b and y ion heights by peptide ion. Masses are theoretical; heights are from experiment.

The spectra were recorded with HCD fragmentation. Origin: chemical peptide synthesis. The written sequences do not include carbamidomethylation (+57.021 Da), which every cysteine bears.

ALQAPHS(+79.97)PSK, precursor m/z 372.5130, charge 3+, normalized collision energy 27
147.1128;0.42 = y1,
185.1284;0.49 = b2,
234.1448;0.15 = y2,
313.1870;0.23 = b3,
318.1311;0.27 = y5^2,
331.1976;0.71 = y3,
366.6574;1.00 = y6^2,
402.1760;0.28 = y7^2,
466.2053;0.12 = y8^2,
498.1960;0.29 = y4,
522.7473;0.09 = y9^2,
732.3076;0.94 = y6,
803.3447;0.30 = y7

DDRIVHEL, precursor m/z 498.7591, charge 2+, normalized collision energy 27
132.1019;0.06 = y1,
261.1445;0.08 = y2,
368.6905;0.62 = b6^2,
383.7321;0.12 = y6^2,
387.1623;0.03 = b3,
398.2034;0.16 = y3,
433.2118;1.00 = b7^2,
441.2456;0.35 = y7^2,
497.2718;0.03 = y4,
500.2463;0.04 = b4,
599.3148;0.32 = b5,
736.3737;0.51 = b6,
865.4163;0.03 = b7

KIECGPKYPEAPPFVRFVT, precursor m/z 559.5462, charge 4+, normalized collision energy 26
120.0655;0.08 = y1,
371.2289;0.02 = b3,
433.2502;0.06 = y7^2,
457.5640;0.02 = b12^3,
481.7766;0.59 = y8^2,
488.7497;0.04 = b8^2,
522.3035;0.03 = y4,
531.2595;0.03 = b4,
537.2761;0.02 = b9^2,
601.7974;0.18 = b10^2,
621.3719;0.07 = y5,
637.3159;1.00 = b11^2,
673.0170;0.06 = b17^3,
685.8423;0.03 = b12^2,
706.0398;0.09 = b18^3,
768.4403;0.09 = y6,
865.4930;0.34 = y7,
962.5458;0.02 = y8

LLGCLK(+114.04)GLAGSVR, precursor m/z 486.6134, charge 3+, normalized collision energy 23
175.1190;0.03 = y1,
227.1754;0.24 = b2,
245.1426;0.03 = y5^2,
284.1969;0.02 = b3,
301.6847;0.02 = y6^2,
361.2194;0.03 = y3,
400.2284;0.05 = b6^2,
418.2408;0.35 = y4,
428.7391;0.01 = b7^2,
444.2275;0.06 = b4,
451.2643;0.07 = y8^2,
485.2811;0.07 = b8^2,
489.2780;0.50 = y5,
507.8064;0.09 = y9^2,
520.7997;0.05 = b9^2,
557.3116;0.07 = b5,
587.8217;0.07 = y10^2,
602.3621;0.04 = y6,
616.3324;1.00 = y11^2,
659.3835;0.27 = y7,
672.8745;0.26 = y12^2,
799.4495;0.04 = b6,
856.4709;0.07 = b7,
901.5214;0.02 = y8,
969.5550;0.02 = b8

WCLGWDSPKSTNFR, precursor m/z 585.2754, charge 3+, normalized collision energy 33
175.1190;0.10 = y1,
322.1874;0.04 = y2,
347.1172;0.24 = b2,
376.7061;0.06 = y6^2,
425.2325;0.23 = y7^2,
436.2303;0.06 = y3,
468.7485;0.36 = y8^2,
526.2620;0.22 = y9^2,
537.2780;0.12 = y4,
619.3016;0.25 = y10^2,
624.3100;0.47 = y5,
647.8124;1.00 = y11^2,
704.3544;0.94 = y12^2,
752.4050;0.13 = y6,
784.3698;0.50 = y13^2,
849.4577;0.52 = y7,
936.4897;0.31 = y8,
1051.5167;0.27 = y9,
1237.5961;0.03 = y10,
1294.6174;0.10 = y11

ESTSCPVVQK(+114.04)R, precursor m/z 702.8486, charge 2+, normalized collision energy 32
175.1190;0.04 = y1,
217.0819;0.03 = b2,
318.1296;0.01 = b3,
405.1616;0.02 = b4,
417.2568;0.04 = y2,
420.7561;0.13 = y6^2,
500.7715;0.06 = y7^2,
544.2875;0.01 = y8^2,
545.3154;0.13 = y3,
565.1923;0.02 = b5,
644.3839;0.17 = y4,
743.4523;0.06 = y5,
840.5050;1.00 = y6,
1000.5356;0.15 = y7,
1087.5677;0.11 = y8,
1188.6154;0.02 = y9

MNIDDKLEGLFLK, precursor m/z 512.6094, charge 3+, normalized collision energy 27
147.1128;0.10 = y1,
246.0907;0.34 = b2,
260.1969;0.07 = y2,
359.1747;0.03 = b3,
407.2653;0.05 = y3,
410.2524;0.01 = y7^2,
474.2017;0.02 = b4,
474.2999;0.06 = y8^2,
520.3494;0.02 = y4,
531.8134;0.25 = y9^2,
577.3708;0.16 = y5,
589.3268;0.48 = y10^2,
645.8688;0.76 = y11^2,
702.8903;1.00 = y12^2,
706.4134;0.19 = y6,
717.3236;0.02 = b6,
819.4974;0.14 = y7,
947.5924;0.03 = y8,
1062.6194;0.03 = y9,
1177.6464;0.07 = y10

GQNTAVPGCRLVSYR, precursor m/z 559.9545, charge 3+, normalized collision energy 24
186.0873;0.21 = b2,
300.1302;0.03 = b3,
401.1779;0.04 = b4,
472.2150;0.02 = b5,
505.7636;0.01 = y8^2,
554.2900;1.00 = y9^2,
571.2834;0.02 = b6,
603.8242;0.26 = y10^2,
639.3428;0.41 = y11^2,
689.8666;0.26 = y12^2,
725.3577;0.01 = b8,
746.8881;0.82 = y13^2

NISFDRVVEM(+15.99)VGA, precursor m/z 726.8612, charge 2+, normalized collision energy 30
147.0764;0.16 = y2,
228.1343;1.00 = b2,
246.1448;0.31 = y3,
315.1663;0.21 = b3,
393.1802;0.16 = y4,
466.2534;0.07 = b8^2,
530.7747;0.29 = b9^2,
604.2924;0.47 = b10^2,
733.3628;0.13 = b6,
832.4312;0.25 = b7,
876.4608;0.05 = y8,
931.4996;0.74 = b8,
991.4877;0.08 = y9,
1060.5422;0.63 = b9,
1138.5562;0.20 = y10,
1207.5776;0.67 = b10,
1225.5881;0.88 = y11,
1306.6460;0.07 = b11

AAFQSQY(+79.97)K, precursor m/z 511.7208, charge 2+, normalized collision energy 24
143.0815;0.17 = b2,
147.1128;0.02 = y1,
290.1499;0.13 = b3,
367.1495;0.06 = y5^2,
390.1425;0.07 = y2,
418.2085;0.07 = b4,
440.6837;1.00 = y6^2,
476.2022;0.13 = y7^2,
505.2405;0.02 = b5,
518.2010;0.08 = y3,
605.2331;0.78 = y4,
733.2916;0.18 = y5,
880.3600;0.36 = y6,
951.3972;0.04 = y7